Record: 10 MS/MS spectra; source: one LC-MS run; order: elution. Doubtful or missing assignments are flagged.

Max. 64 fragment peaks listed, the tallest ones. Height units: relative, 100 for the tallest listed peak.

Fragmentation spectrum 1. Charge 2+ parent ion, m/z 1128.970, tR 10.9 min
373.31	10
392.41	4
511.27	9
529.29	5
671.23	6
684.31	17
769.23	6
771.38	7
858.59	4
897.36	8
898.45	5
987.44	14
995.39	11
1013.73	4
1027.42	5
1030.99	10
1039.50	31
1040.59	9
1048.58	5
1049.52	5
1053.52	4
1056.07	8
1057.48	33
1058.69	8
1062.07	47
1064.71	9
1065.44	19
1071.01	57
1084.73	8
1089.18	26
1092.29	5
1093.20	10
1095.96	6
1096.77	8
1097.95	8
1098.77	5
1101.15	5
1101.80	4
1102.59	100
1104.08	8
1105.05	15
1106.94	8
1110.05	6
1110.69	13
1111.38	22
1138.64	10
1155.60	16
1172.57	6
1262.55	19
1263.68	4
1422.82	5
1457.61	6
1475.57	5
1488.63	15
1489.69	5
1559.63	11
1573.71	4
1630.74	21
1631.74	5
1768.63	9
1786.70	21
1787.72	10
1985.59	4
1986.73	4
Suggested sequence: (+304.21)-SYESSEDC(+57.02)PEAASS(+79.97)PTR (confidence 85%) or (+304.21)-SYESSEDC(+57.02)PEAAS(+79.97)SPTR (confidence 10%)
The site of the modification is ambiguous.
Monoisotopic mass: 2255.9214 Da | Intensity explained: 46% | Source protein: RNA demethylase ALKBH5 (Alkbh5, Q3TSG4)
Fragment ions for the first candidate:
373.31	10	y3
392.41	4	b1
511.27	9	none
529.29	5	y5-H3PO4
671.23	6	y7-H3PO4
684.31	17	b3
769.23	6	y7
771.38	7	b4
858.59	4	b5
897.36	8	y9-H3PO4
898.45	5	none
987.44	14	b6
995.39	11	y9
1013.73	4	none
1027.42	5	none
1030.99	10	none
1039.50	31	none
1040.59	9	none
1048.58	5	none
1049.52	5	none
1053.52	4	none
1056.07	8	none
1057.48	33	y10-H3PO4
1058.69	8	none
1062.07	47	none
1064.71	9	none
1065.44	19	none
1071.01	57	none
1084.73	8	none
1089.18	26	none
1092.29	5	none
1093.20	10	none
1095.96	6	none
1096.77	8	none
1097.95	8	none
1098.77	5	none
1101.15	5	none
1101.80	4	none
1102.59	100	b7
1104.08	8	none
1105.05	15	none
1106.94	8	none
1110.05	6	none
1110.69	13	none
1111.38	22	none
1138.64	10	none
1155.60	16	y10
1172.57	6	y11-H3PO4
1262.55	19	b8
1263.68	4	b8 isotope
1422.82	5	none
1457.61	6	none
1475.57	5	y14-H3PO4
1488.63	15	b10
1489.69	5	b10 isotope
1559.63	11	b11
1573.71	4	y14
1630.74	21	b12
1631.74	5	b12 isotope
1768.63	9	none
1786.70	21	b14-H3PO4
1787.72	10	b14-H3PO4 isotope
1985.59	4	none
1986.73	4	none

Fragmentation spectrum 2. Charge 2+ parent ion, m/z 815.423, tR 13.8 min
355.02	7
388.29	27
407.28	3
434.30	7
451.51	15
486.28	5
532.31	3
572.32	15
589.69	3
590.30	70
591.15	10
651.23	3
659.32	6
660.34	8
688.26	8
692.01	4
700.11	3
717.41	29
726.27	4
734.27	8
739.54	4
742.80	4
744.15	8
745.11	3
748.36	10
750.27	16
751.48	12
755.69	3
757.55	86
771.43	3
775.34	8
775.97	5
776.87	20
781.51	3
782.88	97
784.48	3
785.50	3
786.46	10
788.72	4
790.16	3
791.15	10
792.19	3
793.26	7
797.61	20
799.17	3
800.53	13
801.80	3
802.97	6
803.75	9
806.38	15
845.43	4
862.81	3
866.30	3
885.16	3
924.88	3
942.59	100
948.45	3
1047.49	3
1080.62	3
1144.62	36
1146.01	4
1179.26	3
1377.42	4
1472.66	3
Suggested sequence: (+304.21)-ESS(+79.97)PPPAEK(+304.21) (confidence 80%) or (+304.21)-ES(+79.97)SPPPAEK(+304.21) (confidence 15%)
The site of the modification is ambiguous.
Source protein: B-cell linker protein (Blnk, Q9QUN3)
Fragment ions for the first candidate:
355.02	7	none
388.29	27	none
407.28	3	none
434.30	7	none
451.51	15	y1
486.28	5	none
532.31	3	none
572.32	15	none
589.69	3	none
590.30	70	b3-H3PO4
591.15	10	b3-H3PO4 isotope
651.23	3	y3
659.32	6	none
660.34	8	a3
688.26	8	b3
692.01	4	none
700.11	3	none
717.41	29	none
726.27	4	none
734.27	8	none
739.54	4	none
742.80	4	none
744.15	8	none
745.11	3	none
748.36	10	y4
750.27	16	none
751.48	12	none
755.69	3	none
757.55	86	none
771.43	3	none
775.34	8	none
775.97	5	none
776.87	20	none
781.51	3	none
782.88	97	none
784.48	3	b5-H3PO4
785.50	3	none
786.46	10	none
788.72	4	none
790.16	3	none
791.15	10	none
792.19	3	none
793.26	7	none
797.61	20	none
799.17	3	none
800.53	13	none
801.80	3	none
802.97	6	none
803.75	9	none
806.38	15	precursor-H2O++
845.43	4	y5
862.81	3	none
866.30	3	none
885.16	3	none
924.88	3	none
942.59	100	y6
948.45	3	none
1047.49	3	none
1080.62	3	none
1144.62	36	none
1146.01	4	none
1179.26	3	none
1377.42	4	none
1472.66	3	none

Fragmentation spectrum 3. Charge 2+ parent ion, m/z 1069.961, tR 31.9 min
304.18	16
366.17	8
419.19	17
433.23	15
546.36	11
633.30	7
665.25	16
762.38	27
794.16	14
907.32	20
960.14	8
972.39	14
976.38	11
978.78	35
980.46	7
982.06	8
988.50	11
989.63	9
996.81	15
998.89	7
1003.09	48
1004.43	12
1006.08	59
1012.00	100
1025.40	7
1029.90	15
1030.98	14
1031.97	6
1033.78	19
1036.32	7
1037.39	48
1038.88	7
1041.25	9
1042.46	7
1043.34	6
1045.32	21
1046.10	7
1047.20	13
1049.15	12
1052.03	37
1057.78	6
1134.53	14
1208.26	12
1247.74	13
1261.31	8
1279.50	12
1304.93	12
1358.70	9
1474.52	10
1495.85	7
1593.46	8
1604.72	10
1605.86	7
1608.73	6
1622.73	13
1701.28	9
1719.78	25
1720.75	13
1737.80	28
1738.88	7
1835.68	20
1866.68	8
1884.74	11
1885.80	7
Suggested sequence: (+304.21)-QLSESESS(+79.97)LEMDDER (confidence 70%) or (+304.21)-QLSESES(+79.97)SLEMDDER (confidence 20%) or (+304.21)-QLSES(+79.97)ESSLEMDDER (confidence 5%)
The site of the modification is ambiguous.
Source protein: Coiled-coil domain-containing protein 6 (Ccdc6, D3YZP9)
Fragment ions for the first candidate:
304.18	16	y2
366.17	8	none
419.19	17	y3
433.23	15	b1
546.36	11	b2
633.30	7	b3
665.25	16	y5
762.38	27	b4
794.16	14	y6
907.32	20	y7
960.14	8	none
972.39	14	none
976.38	11	y8-H3PO4
978.78	35	none
980.46	7	none
982.06	8	none
988.50	11	none
989.63	9	none
996.81	15	none
998.89	7	none
1003.09	48	none
1004.43	12	none
1006.08	59	none
1012.00	100	none
1025.40	7	none
1029.90	15	none
1030.98	14	none
1031.97	6	none
1033.78	19	none
1036.32	7	none
1037.39	48	none
1038.88	7	none
1041.25	9	none
1042.46	7	none
1043.34	6	none
1045.32	21	none
1046.10	7	none
1047.20	13	none
1049.15	12	none
1052.03	37	none
1057.78	6	none
1134.53	14	b8-H3PO4
1208.26	12	none
1247.74	13	b9-H3PO4
1261.31	8	none
1279.50	12	y11-H3PO4
1304.93	12	none
1358.70	9	none
1474.52	10	b10
1495.85	7	none
1593.46	8	y13
1604.72	10	none
1605.86	7	none
1608.73	6	y14-H3PO4
1622.73	13	b12-H3PO4
1701.28	9	none
1719.78	25	none
1720.75	13	none
1737.80	28	b13-H3PO4
1738.88	7	b13-H3PO4 isotope
1835.68	20	b13
1866.68	8	b14-H3PO4
1884.74	11	none
1885.80	7	none

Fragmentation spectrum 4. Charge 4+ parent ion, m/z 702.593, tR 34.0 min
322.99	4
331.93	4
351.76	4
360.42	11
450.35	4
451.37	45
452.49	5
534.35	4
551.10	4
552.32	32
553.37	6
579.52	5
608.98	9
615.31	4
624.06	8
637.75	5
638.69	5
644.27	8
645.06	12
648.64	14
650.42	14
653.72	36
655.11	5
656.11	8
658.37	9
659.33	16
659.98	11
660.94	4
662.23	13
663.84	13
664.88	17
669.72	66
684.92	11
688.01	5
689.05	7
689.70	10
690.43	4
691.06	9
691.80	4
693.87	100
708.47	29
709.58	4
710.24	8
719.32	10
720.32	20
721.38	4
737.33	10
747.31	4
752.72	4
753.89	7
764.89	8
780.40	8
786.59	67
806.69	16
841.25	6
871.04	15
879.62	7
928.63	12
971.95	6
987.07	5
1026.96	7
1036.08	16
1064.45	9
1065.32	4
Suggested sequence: (+304.21)-WAS(+79.97)SREDAGAPVEDSQGQTK(+304.21) (confidence 50%) or (+304.21)-WASS(+79.97)REDAGAPVEDSQGQTK(+304.21) (confidence 50%)
The site of the modification is ambiguous.
Source protein: Secretogranin-1 (Chgb, P16014)
Fragment ions for the first candidate:
322.99	4	none
331.93	4	none
351.76	4	none
360.42	11	none
450.35	4	none
451.37	45	y1
452.49	5	y1 isotope
534.35	4	none
551.10	4	none
552.32	32	y2
553.37	6	y2 isotope
579.52	5	none
608.98	9	b7++
615.31	4	none
624.06	8	b9-H3PO4++
637.75	5	none
638.69	5	none
644.27	8	b8++
645.06	12	none
648.64	14	none
650.42	14	none
653.72	36	none
655.11	5	none
656.11	8	none
658.37	9	none
659.33	16	b10-H3PO4++
659.98	11	none
660.94	4	none
662.23	13	none
663.84	13	none
664.88	17	y16+++
669.72	66	none
684.92	11	none
688.01	5	none
689.05	7	none
689.70	10	none
690.43	4	none
691.06	9	none
691.80	4	none
693.87	100	y17+++
708.47	29	b10++
709.58	4	none
710.24	8	none
719.32	10	y4-H2O
720.32	20	y4-NH3
721.38	4	y4-NH3 isotope
737.33	10	y4
747.31	4	none
752.72	4	none
753.89	7	none
764.89	8	none
780.40	8	none
786.59	67	none
806.69	16	b12++
841.25	6	none
871.04	15	b13++
879.62	7	b14-H3PO4++
928.63	12	b14++
971.95	6	b15++
987.07	5	b16-H3PO4++
1026.96	7	none
1036.08	16	b16++
1064.45	9	b17++
1065.32	4	none

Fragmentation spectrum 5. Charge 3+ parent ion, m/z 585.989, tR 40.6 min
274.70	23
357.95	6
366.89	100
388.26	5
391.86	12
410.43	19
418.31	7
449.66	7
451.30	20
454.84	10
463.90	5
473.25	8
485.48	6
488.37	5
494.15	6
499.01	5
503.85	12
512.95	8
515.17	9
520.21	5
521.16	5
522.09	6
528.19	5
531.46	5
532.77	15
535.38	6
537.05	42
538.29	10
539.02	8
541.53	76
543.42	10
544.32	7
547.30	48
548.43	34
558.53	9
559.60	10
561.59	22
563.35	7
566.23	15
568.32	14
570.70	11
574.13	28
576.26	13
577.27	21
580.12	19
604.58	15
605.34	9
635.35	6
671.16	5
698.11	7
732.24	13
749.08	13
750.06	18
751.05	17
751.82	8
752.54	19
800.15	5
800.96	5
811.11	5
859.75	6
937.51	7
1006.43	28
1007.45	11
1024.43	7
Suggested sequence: (+304.21)-LPSS(+79.97)PASPSPK(+304.21) (confidence 75%) or (+304.21)-LPS(+79.97)SPASPSPK(+304.21) (confidence 20%)
The site of the modification is ambiguous.
Source protein: Band 4.1-like protein 1 (Epb41l1, Q9Z2H5)
Fragment ions for the first candidate:
274.70	23	y2++
357.95	6	none
366.89	100	y4++
388.26	5	none
391.86	12	none
410.43	19	y5++
418.31	7	b1
449.66	7	none
451.30	20	y1
454.84	10	none
463.90	5	b7-H3PO4++
473.25	8	none
485.48	6	none
488.37	5	none
494.15	6	none
499.01	5	none
503.85	12	b7-H2O++
512.95	8	none
515.17	9	b2
520.21	5	none
521.16	5	none
522.09	6	none
528.19	5	none
531.46	5	none
532.77	15	none
535.38	6	none
537.05	42	none
538.29	10	none
539.02	8	none
541.53	76	none
543.42	10	none
544.32	7	none
547.30	48	none
548.43	34	none
558.53	9	none
559.60	10	none
561.59	22	b8++
563.35	7	none
566.23	15	none
568.32	14	none
570.70	11	none
574.13	28	none
576.26	13	none
577.27	21	none
580.12	19	precursor-H2O+++
604.58	15	b10-H3PO4++ or b9++
605.34	9	none
635.35	6	y3
671.16	5	none
698.11	7	none
732.24	13	y4
749.08	13	none
750.06	18	none
751.05	17	none
751.82	8	none
752.54	19	none
800.15	5	none
800.96	5	none
811.11	5	none
859.75	6	none
937.51	7	b6
1006.43	28	b7-H2O
1007.45	11	b7-H2O isotope
1024.43	7	b7

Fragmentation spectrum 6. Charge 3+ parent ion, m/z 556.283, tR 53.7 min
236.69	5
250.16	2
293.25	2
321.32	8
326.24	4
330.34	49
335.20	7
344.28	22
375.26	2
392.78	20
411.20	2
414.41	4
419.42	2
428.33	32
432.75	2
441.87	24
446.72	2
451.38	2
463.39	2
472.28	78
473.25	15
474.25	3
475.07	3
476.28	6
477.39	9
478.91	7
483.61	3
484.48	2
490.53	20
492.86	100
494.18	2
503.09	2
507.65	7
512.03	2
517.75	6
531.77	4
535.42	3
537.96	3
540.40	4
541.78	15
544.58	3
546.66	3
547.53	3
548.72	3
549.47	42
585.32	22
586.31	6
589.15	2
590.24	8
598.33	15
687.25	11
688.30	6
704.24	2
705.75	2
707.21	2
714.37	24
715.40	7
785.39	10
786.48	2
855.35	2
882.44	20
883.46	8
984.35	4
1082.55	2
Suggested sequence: (+304.21)-SES(+79.97)PPAELPSLR (confidence 95%)
Monoisotopic mass: 1665.8300 Da | Intensity explained: 71% | Source protein: E3 ubiquitin-protein ligase TRIP12 (Trip12, G5E870)
Fragment ions:
236.69	5	y4++
250.16	2	none
293.25	2	y5++
321.32	8	none
326.24	4	none
330.34	49	none
335.20	7	none
344.28	22	b4-H3PO4++
375.26	2	y3
392.78	20	none
411.20	2	none
414.41	4	none
419.42	2	none
428.33	32	b6-H3PO4++
432.75	2	none
441.87	24	y8++
446.72	2	none
451.38	2	none
463.39	2	none
472.28	78	y4
473.25	15	y4 isotope
474.25	3	none
475.07	3	none
476.28	6	none
477.39	9	b6++
478.91	7	none
483.61	3	none
484.48	2	none
490.53	20	y9++
492.86	100	b7-H3PO4++
494.18	2	none
503.09	2	none
507.65	7	none
512.03	2	none
517.75	6	none
531.77	4	none
535.42	3	none
537.96	3	none
540.40	4	none
541.78	15	b7++
544.58	3	none
546.66	3	none
547.53	3	none
548.72	3	none
549.47	42	b8-H3PO4++
585.32	22	y5
586.31	6	y5 isotope
589.15	2	none
590.24	8	b3-H3PO4
598.33	15	b8++
687.25	11	b4-H3PO4
688.30	6	none
704.24	2	none
705.75	2	none
707.21	2	none
714.37	24	y6
715.40	7	y6 isotope
785.39	10	y7 or b4
786.48	2	none
855.35	2	b6-H3PO4
882.44	20	y8 or b5
883.46	8	none
984.35	4	none
1082.55	2	b7

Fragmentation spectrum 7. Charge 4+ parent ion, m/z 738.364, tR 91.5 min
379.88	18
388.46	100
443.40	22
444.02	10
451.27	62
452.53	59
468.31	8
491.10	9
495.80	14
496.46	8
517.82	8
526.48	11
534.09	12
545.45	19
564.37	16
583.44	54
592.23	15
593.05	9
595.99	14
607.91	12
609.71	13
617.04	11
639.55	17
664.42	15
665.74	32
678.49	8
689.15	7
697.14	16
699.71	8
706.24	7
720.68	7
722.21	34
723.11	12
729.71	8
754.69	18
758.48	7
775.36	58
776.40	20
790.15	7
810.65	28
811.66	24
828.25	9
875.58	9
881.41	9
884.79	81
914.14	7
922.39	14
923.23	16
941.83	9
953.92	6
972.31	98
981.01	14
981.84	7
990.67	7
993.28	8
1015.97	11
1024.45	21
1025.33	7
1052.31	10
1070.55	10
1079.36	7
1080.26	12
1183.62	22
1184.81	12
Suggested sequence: (+304.21)-Y(+79.97)SSC(+57.02)STIFLDDSTVSQPNLK(+304.21) (confidence 60%) or (+304.21)-YSSC(+57.02)S(+79.97)TIFLDDSTVSQPNLK(+304.21) (confidence 15%) or (+304.21)-YS(+79.97)SC(+57.02)STIFLDDSTVSQPNLK(+304.21) (confidence 10%) or (+304.21)-YSS(+79.97)C(+57.02)STIFLDDSTVSQPNLK(+304.21) (confidence 10%)
The site of the modification is ambiguous.
Source protein: Cyclin-Y (Ccny, Q8BGU5)
Fragment ions for the first candidate:
379.88	18	none
388.46	100	y4++
443.40	22	none
444.02	10	none
451.27	62	y1
452.53	59	y5++
468.31	8	none
491.10	9	none
495.80	14	y6++
496.46	8	none
517.82	8	none
526.48	11	none
534.09	12	none
545.45	19	y7++
564.37	16	y2
583.44	54	none
592.23	15	none
593.05	9	none
595.99	14	y8++
607.91	12	none
609.71	13	none
617.04	11	none
639.55	17	y9++
664.42	15	none
665.74	32	b8++
678.49	8	y3
689.15	7	none
697.14	16	y10++
699.71	8	none
706.24	7	none
720.68	7	none
722.21	34	b3
723.11	12	b3 isotope
729.71	8	none
754.69	18	y11++
758.48	7	y4-NH3
775.36	58	y4
776.40	20	y4 isotope
790.15	7	none
810.65	28	none
811.66	24	none
828.25	9	none
875.58	9	none
881.41	9	none
884.79	81	y13++
914.14	7	none
922.39	14	b13-H2O++
923.23	16	none
941.83	9	none
953.92	6	none
972.31	98	none
981.01	14	b14++
981.84	7	none
990.67	7	y6
993.28	8	none
1015.97	11	none
1024.45	21	b15++
1025.33	7	none
1052.31	10	b6-H2O
1070.55	10	b6
1079.36	7	b16-H2O++
1080.26	12	none
1183.62	22	b7
1184.81	12	b7 isotope

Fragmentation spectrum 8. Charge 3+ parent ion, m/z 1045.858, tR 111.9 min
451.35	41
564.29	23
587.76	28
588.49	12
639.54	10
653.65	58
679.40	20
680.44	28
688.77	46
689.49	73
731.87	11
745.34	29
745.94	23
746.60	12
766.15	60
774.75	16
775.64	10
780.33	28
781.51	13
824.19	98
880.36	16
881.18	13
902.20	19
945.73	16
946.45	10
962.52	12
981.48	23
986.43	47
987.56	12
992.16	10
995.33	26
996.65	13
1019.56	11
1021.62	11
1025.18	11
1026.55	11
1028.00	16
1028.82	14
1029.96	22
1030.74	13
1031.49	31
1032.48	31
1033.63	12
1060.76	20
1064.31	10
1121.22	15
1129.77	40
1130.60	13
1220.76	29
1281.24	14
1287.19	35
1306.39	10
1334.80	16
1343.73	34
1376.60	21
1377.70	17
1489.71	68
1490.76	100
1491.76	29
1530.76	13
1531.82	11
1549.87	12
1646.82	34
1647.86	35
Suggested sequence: (+304.21)-HNLFEDNMALPSESVSS(+79.97)LTDLK(+304.21) (confidence 75%) or (+304.21)-HNLFEDNMALPSESVS(+79.97)SLTDLK(+304.21) (confidence 10%) or (+304.21)-HNLFEDNMALPSESVSSLT(+79.97)DLK(+304.21) (confidence 5%)
The site of the modification is ambiguous.
Source protein: Protein Niban 1 (Niban1, Q3UW53)
Fragment ions for the first candidate:
451.35	41	y1
564.29	23	y2
587.76	28	b7++
588.49	12	none
639.54	10	none
653.65	58	b8++
679.40	20	y3
680.44	28	none
688.77	46	b9++
689.49	73	none
731.87	11	y10++
745.34	29	b10++
745.94	23	none
746.60	12	none
766.15	60	none
774.75	16	none
775.64	10	none
780.33	28	y4
781.51	13	y4 isotope
824.19	98	y12++
880.36	16	y13++
881.18	13	none
902.20	19	b13++
945.73	16	b14++ or b5
946.45	10	none
962.52	12	y6-H3PO4
981.48	23	y15++
986.43	47	none
987.56	12	none
992.16	10	none
995.33	26	b15++
996.65	13	none
1019.56	11	none
1021.62	11	none
1025.18	11	none
1026.55	11	none
1028.00	16	none
1028.82	14	none
1029.96	22	none
1030.74	13	none
1031.49	31	none
1032.48	31	none
1033.63	12	none
1060.76	20	y6 or b6
1064.31	10	none
1121.22	15	none
1129.77	40	b18-H3PO4++
1130.60	13	none
1220.76	29	none
1281.24	14	none
1287.19	35	none
1306.39	10	none
1334.80	16	none
1343.73	34	none
1376.60	21	b9
1377.70	17	b9 isotope
1489.71	68	b10
1490.76	100	none
1491.76	29	none
1530.76	13	none
1531.82	11	none
1549.87	12	y11
1646.82	34	y12
1647.86	35	y12 isotope

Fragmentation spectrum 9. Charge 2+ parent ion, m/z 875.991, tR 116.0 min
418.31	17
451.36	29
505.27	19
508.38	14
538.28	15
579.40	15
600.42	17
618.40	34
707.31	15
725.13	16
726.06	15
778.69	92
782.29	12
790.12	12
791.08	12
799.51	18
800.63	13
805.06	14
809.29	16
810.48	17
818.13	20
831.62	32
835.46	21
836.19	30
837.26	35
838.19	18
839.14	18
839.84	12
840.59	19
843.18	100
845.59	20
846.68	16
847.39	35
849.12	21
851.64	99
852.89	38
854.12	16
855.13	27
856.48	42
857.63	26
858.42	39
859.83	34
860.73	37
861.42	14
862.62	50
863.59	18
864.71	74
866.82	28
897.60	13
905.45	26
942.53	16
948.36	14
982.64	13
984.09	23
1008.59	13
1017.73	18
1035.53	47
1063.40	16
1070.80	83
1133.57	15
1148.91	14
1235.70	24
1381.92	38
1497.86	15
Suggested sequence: (+304.21)-LSLPGLLSQVS(+79.97)PR (confidence 65%) or (+304.21)-LSLPGLLS(+79.97)QVSPR (confidence 25%)
The site of the modification is ambiguous.
Source protein: Alsin (Als2, Q920R0)
Fragment ions for the first candidate:
418.31	17	b1
451.36	29	none
505.27	19	b2
508.38	14	none
538.28	15	y4
579.40	15	none
600.42	17	b3-H2O
618.40	34	b3
707.31	15	none
725.13	16	none
726.06	15	none
778.69	92	none
782.29	12	none
790.12	12	none
791.08	12	none
799.51	18	none
800.63	13	none
805.06	14	none
809.29	16	none
810.48	17	none
818.13	20	none
831.62	32	none
835.46	21	none
836.19	30	none
837.26	35	none
838.19	18	none
839.14	18	none
839.84	12	none
840.59	19	none
843.18	100	none
845.59	20	none
846.68	16	none
847.39	35	none
849.12	21	none
851.64	99	none
852.89	38	none
854.12	16	none
855.13	27	none
856.48	42	none
857.63	26	none
858.42	39	none
859.83	34	none
860.73	37	none
861.42	14	none
862.62	50	none
863.59	18	none
864.71	74	none
866.82	28	none
897.60	13	none
905.45	26	none
942.53	16	none
948.36	14	none
982.64	13	none
984.09	23	none
1008.59	13	none
1017.73	18	none
1035.53	47	y10-H3PO4
1063.40	16	none
1070.80	83	none
1133.57	15	y10
1148.91	14	none
1235.70	24	y12-H3PO4
1381.92	38	b11-H3PO4
1497.86	15	none

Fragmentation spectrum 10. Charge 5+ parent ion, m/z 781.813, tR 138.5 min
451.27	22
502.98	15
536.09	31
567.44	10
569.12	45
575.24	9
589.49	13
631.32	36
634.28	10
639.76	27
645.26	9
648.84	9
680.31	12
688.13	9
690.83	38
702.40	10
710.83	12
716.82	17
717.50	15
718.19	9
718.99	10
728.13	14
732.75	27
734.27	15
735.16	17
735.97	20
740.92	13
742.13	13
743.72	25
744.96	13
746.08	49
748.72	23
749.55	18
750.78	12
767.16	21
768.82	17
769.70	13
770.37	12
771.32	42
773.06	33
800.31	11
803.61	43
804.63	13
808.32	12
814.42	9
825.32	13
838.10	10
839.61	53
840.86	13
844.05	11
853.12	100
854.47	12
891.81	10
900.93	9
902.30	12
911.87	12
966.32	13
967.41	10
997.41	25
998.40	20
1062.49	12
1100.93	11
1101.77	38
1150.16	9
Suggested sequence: (+304.21)-HASVPATFT(+79.97)PIVVPEPAMSVGPPVAAPEPVGFPVR (confidence 45%) or (+304.21)-HAS(+79.97)VPATFTPIVVPEPAMSVGPPVAAPEPVGFPVR (confidence 30%) or (+304.21)-HASVPAT(+79.97)FTPIVVPEPAMSVGPPVAAPEPVGFPVR (confidence 10%)
The site of the modification is ambiguous.
Source protein: Rho guanine nucleotide exchange factor 17 (Arhgef17, Q80U35)
Fragment ions for the first candidate:
451.27	22	none
502.98	15	none
536.09	31	none
567.44	10	none
569.12	45	none
575.24	9	y5
589.49	13	none
631.32	36	none
634.28	10	none
639.76	27	none
645.26	9	none
648.84	9	b9++ or b10-H3PO4++
680.31	12	none
688.13	9	none
690.83	38	none
702.40	10	none
710.83	12	none
716.82	17	none
717.50	15	none
718.19	9	none
718.99	10	none
728.13	14	none
732.75	27	none
734.27	15	none
735.16	17	none
735.97	20	none
740.92	13	none
742.13	13	none
743.72	25	none
744.96	13	none
746.08	49	none
748.72	23	none
749.55	18	none
750.78	12	none
767.16	21	none
768.82	17	none
769.70	13	none
770.37	12	none
771.32	42	y7
773.06	33	none
800.31	11	none
803.61	43	b12++
804.63	13	none
808.32	12	none
814.42	9	none
825.32	13	none
838.10	10	none
839.61	53	none
840.86	13	none
844.05	11	none
853.12	100	b13++
854.47	12	none
891.81	10	none
900.93	9	none
902.30	12	none
911.87	12	none
966.32	13	none
967.41	10	none
997.41	25	y9
998.40	20	y9 isotope
1062.49	12	none
1100.93	11	none
1101.77	38	none
1150.16	9	none

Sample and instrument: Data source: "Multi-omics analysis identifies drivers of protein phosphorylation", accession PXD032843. The sample derives from Mus musculus. Enzymatic digestion was performed using trypsin. MS2 fragmentation method: CID. The fragment scans are low resolution (about ±0.5 m/z).